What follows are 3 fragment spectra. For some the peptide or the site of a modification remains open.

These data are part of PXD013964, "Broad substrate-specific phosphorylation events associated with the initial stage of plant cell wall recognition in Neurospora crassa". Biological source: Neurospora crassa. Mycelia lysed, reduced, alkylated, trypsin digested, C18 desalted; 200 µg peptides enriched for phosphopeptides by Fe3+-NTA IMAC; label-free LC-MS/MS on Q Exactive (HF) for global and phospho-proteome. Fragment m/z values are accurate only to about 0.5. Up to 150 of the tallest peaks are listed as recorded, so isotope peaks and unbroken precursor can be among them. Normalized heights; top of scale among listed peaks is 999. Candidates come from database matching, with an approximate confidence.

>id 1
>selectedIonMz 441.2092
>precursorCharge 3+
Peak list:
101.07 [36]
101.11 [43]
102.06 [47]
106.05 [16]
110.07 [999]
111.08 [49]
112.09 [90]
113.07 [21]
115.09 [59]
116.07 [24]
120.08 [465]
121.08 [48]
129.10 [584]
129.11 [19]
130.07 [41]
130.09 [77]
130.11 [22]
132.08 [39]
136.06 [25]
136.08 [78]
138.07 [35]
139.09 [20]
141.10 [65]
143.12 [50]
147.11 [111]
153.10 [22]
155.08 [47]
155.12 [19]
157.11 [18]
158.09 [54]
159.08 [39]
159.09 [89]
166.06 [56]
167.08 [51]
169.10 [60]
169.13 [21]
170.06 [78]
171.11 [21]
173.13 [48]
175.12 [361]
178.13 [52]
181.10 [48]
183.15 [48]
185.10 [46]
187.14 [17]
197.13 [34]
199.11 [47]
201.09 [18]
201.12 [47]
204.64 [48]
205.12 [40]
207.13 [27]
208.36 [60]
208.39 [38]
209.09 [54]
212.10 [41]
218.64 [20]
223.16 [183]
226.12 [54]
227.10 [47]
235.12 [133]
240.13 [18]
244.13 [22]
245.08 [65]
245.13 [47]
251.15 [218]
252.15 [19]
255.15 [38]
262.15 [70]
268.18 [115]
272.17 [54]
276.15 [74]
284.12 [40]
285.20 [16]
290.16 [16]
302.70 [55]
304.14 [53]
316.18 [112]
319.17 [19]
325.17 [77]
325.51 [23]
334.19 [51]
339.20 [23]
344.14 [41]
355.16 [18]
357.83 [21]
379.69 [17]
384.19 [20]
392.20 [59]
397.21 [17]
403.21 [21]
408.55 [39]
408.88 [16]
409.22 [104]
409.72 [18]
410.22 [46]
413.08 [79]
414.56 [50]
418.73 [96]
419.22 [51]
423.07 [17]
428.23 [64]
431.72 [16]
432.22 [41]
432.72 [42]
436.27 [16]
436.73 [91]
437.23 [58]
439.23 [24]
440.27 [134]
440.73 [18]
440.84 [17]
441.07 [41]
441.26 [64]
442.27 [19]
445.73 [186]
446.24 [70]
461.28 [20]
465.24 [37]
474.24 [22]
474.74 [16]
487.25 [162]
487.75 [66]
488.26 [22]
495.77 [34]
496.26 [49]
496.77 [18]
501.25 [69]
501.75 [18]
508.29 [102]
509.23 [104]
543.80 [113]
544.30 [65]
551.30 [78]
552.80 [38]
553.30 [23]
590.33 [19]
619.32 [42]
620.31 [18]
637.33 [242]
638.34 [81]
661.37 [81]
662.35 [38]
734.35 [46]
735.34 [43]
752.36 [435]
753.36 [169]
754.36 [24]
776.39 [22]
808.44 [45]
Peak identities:
175.12,y1
445.73,y7 2+
251.15,b2
432.22,b3
661.37,y5-H2O
436.73,y7-H2O 2+
543.80,y9-H3PO4 2+
223.16,a2 or y3 2+
487.25,y8-H3PO4 2+ or b8-H2O 2+
110.07,imm H
120.08,imm F
662.35,y5-H2O iso1
Best hit: HLT(ph)PNSFNRR - 0.90; alternatively HLTPNS(ph)FNRR - 0.05
The peaks do not settle the modification site.
Monoisotopic mass: 1320.6088 Da

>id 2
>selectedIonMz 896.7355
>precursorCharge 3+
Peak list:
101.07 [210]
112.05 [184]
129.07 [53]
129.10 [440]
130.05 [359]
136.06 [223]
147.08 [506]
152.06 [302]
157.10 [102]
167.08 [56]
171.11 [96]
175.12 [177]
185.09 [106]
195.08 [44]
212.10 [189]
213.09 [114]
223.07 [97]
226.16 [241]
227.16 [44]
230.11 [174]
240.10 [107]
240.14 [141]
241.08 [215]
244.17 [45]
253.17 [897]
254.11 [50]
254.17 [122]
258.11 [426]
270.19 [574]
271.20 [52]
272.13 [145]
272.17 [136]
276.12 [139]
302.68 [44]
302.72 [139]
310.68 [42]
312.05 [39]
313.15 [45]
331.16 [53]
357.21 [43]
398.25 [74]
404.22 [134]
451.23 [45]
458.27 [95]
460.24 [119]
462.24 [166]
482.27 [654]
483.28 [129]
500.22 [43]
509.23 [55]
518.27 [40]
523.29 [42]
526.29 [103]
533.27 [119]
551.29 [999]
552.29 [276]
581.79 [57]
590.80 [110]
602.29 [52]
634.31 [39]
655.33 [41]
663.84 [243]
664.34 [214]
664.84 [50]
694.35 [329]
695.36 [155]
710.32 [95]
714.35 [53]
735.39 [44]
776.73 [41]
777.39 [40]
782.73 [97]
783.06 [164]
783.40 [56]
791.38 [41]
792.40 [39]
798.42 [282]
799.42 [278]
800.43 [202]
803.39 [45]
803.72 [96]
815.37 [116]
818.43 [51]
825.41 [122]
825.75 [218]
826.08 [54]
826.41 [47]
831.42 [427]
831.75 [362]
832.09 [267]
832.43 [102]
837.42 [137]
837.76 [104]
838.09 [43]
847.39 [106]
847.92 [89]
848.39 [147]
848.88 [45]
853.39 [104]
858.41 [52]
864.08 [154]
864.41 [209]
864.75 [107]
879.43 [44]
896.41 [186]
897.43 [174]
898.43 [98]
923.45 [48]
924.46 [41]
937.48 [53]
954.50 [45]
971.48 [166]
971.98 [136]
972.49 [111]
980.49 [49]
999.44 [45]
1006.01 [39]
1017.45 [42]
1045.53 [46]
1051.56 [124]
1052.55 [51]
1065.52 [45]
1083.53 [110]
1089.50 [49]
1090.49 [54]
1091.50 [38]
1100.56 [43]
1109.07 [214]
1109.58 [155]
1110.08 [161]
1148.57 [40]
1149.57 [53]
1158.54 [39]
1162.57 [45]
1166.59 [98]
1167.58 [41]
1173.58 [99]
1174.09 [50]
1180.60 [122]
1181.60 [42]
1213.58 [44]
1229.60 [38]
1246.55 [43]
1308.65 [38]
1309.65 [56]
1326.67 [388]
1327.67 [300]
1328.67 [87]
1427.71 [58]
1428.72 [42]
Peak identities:
147.08,y1
276.12,y2
404.22,y3
533.27,y4
971.98,y17 2+
270.19,b2
482.27,b4
129.10,y1-H2O
258.11,y2-H2O
602.29,y5-H3PO4
798.42,y7-H3PO4
954.50,y8-H3PO4
1229.60,y11-H3PO4
1326.67,y12-H3PO4
1427.71,y13-H3PO4
714.35,y13-H3PO4 2+
253.17,b2-NH3
551.29,b5-H3PO4
735.39,b7-H3PO4
815.37,b7-H2O
937.48,b9-H3PO4
1017.45,b9-H2O
1065.52,b10-H3PO4
1166.59,b11-H3PO4
1246.55,b11-H2O
847.92,b16-H3PO4 2+
663.84,y12-H3PO4 2+ or b18 3+
864.41,prec-H3PO4 3+
483.28,b4 iso1
552.29,b5-H3PO4 iso1
1167.58,b11-H3PO4 iso1
1428.72,y13-H3PO4 iso1
Best hit: IRPDS(ph)PSTTQTPSSTRPVS(ph)EKEQ - 0.55; alternatively IRPDS(ph)PSTTQTPSST(ph)RPVSEKEQ - 0.15; alternatively IRPDS(ph)PSTTQTPS(ph)STRPVSEKEQ - 0.05; alternatively IRPDS(ph)PSTTQTPSS(ph)TRPVSEKEQ - 0.05
The peaks do not settle the modification site.

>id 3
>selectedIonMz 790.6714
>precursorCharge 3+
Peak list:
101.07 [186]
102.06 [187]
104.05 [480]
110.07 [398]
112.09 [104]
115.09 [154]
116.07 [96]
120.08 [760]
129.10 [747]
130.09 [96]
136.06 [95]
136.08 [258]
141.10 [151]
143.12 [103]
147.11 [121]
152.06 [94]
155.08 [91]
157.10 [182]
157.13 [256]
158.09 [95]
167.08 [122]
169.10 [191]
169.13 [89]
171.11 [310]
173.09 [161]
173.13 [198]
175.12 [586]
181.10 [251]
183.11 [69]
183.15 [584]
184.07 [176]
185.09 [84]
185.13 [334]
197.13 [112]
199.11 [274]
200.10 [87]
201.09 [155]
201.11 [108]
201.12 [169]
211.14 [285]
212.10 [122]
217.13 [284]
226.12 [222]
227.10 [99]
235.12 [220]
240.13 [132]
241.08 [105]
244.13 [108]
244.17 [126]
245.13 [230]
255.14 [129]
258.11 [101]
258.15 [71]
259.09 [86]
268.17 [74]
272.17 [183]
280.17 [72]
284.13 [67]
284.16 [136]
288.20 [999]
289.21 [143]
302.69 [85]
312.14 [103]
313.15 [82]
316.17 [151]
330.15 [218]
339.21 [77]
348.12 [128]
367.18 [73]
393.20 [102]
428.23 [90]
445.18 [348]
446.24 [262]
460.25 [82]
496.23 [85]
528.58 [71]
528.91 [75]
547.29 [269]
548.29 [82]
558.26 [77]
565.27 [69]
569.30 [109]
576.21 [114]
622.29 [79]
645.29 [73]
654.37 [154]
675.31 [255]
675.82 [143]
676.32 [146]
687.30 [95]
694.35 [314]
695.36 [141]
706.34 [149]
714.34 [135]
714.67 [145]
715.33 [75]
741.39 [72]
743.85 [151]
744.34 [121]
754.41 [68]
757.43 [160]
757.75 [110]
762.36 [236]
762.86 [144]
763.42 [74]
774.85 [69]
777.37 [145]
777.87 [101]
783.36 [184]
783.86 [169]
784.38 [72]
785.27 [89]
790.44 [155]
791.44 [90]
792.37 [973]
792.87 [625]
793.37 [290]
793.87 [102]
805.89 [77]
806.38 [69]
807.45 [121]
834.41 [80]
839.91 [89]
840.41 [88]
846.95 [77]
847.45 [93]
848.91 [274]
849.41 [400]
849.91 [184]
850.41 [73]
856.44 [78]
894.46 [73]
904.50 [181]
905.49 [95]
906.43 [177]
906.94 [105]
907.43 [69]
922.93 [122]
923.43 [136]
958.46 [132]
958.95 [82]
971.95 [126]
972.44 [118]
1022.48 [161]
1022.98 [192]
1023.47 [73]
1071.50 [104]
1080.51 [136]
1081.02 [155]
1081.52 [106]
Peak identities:
175.12,y1
792.87,y14 2+
330.15,b3
576.21,b5
923.43,b8
565.27,y11-H3PO4 2+
558.26,b5-H2O
201.12,a2
104.05,imm M
110.07,imm H
136.08,imm Y
Best hit: MPTMDLPHGYSQEGGS(ph)RPSSR - 0.70; alternatively MPTMDLPHGYS(ph)QEGGSRPSSR - 0.15; alternatively MPTMDLPHGYSQEGGSRPSS(ph)R - 0.10
The peaks do not settle the modification site.